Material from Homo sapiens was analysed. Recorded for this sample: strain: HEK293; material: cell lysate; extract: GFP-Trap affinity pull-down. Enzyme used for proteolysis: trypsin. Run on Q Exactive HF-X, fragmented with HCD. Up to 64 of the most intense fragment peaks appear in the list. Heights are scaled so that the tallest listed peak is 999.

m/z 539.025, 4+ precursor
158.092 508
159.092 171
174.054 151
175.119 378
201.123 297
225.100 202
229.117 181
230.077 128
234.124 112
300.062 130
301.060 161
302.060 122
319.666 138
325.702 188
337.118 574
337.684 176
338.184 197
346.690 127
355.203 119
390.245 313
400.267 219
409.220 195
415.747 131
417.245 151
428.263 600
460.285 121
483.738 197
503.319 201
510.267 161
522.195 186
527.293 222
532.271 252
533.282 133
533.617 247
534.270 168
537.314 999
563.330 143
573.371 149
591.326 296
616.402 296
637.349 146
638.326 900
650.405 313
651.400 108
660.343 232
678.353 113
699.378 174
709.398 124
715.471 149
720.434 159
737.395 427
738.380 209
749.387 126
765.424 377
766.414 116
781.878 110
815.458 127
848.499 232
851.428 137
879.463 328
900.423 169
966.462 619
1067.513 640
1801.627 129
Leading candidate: RISAYSALSHPYFQDLER - 0.99
Monoisotopic mass: 2152.0702 Da | Backbone bonds with an ion: 9 of 17 | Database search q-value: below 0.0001 | Organism: Homo sapiens | Precursor neutral mass: 2152.071 Da | Order taken from the database: R1-A4, L8-H10, P11-F13, L16-E17
Peaks accounted for: 158.09 y1-NH3; 175.12 y1; 338.18 internal-LSH; 400.27 a4; 409.22 internal-ALSH; 417.25 y3; 428.26 b4; 532.27 y4; 534.27 y8++; 563.33 a5; 591.33 b5; 660.34 y5; 678.35 b6; 738.38 y12++; 749.39 b7; 781.88 y13++; 1067.51 y8